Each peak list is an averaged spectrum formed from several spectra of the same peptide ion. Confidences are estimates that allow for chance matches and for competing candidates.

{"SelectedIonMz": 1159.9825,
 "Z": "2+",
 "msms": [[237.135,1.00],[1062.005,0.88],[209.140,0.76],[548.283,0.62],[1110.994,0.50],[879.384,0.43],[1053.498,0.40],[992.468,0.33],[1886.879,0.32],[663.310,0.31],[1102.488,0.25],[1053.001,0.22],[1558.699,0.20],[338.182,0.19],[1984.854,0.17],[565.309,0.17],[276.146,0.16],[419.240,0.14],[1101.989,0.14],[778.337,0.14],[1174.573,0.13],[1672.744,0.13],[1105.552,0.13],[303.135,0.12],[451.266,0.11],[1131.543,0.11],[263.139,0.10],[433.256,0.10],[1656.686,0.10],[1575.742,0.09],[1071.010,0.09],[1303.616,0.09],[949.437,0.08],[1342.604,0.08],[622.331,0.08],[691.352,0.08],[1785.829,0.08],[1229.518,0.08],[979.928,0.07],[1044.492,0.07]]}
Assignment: HVTLNGS(+79.97)EES(+79.97)IITDDERPF, probability 99%
Elemental formula: C92H145N25O41P2
Explained intensity: 64%
Cleavages seen: 13 of 18
Annotation: b2 (237.135), a2 (209.140), y4 (548.283), parent-H3PO4 2+ (1110.994), y7 (879.384), y8 (992.468), y5 (663.310), b3 (338.182), y17-H3PO4 (1984.854), b5 (565.309), y3 (419.240), y6 (778.337), y10-H3PO4 (1174.573), y9 (1105.552), b4 (451.266), y2 (263.139), b4-H2O (433.256), y11-H3PO4 (1303.616), b9-H3PO4 (949.437), b12-H3PO4 (1342.604), b6 (622.331), b7-H3PO4 (691.352), b11-H3PO4 (1229.518), b17-H3PO4 2+ (979.928)

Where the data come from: Organism(s): Escherichia coli. The data were collected using HCD fragmentation.